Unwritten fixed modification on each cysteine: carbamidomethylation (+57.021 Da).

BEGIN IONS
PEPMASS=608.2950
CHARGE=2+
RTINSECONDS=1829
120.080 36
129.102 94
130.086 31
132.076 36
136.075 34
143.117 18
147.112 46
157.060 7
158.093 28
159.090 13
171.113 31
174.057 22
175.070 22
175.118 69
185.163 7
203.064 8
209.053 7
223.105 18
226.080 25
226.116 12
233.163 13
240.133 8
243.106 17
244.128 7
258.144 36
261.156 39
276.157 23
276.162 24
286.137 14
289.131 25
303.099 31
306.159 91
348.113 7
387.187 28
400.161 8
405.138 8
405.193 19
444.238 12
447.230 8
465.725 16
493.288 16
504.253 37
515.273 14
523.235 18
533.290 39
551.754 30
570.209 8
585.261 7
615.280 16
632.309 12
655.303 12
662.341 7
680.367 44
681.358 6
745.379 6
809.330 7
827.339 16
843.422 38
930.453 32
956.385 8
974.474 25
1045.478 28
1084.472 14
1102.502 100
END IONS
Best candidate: IGN(+0.98)SYFKEEK
Estimated confidence: 99%
Modifications: deamidation on N3
Elemental formula: C55H82N12O19
Monoisotopic mass: 1214.5819 Da
Precursor error: -5.3 ppm
Explained intensity: 51%
Cleavages seen: 9 of 9
Protein: Stress-induced-phosphoprotein 1 (Stip1, Q60864)
Location: 306-315
Taxon: Mus musculus
Observed mass: 1214.575 Da
Stretches of unproven order: none
Explained peaks:
- y_1, 147.11
- y_2, 276.16
- y_3, 405.19
- y_4, 533.29
- y_5, 680.37
- y_6, 843.42
- y_7, 930.45
- y_7^2, 465.73
- y_8, 1045.48
- y_9, 1102.50
- y_9^2, 551.75
- b_2, 171.11
- b_3, 286.14
- y_1-H2O, 129.10
- y_1-NH3, 130.09
- y_3-H2O, 387.19
- y_4-H2O, 515.27
- y_5-H2O, 662.34
- a_2, 143.12
- a_3, 258.14
- internal-N(+0.98)S-CO, 175.07
- internal-N(+0.98)S, 203.06
- imm(F), 120.08
- imm(Y), 136.08

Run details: The biological material was derived from Mus musculus. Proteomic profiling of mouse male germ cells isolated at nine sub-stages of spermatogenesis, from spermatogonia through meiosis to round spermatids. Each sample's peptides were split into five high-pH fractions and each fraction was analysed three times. Proteolysis was carried out with trypsin. Fragmentation was carried out by HCD, with Q Exactive HF as the instrument.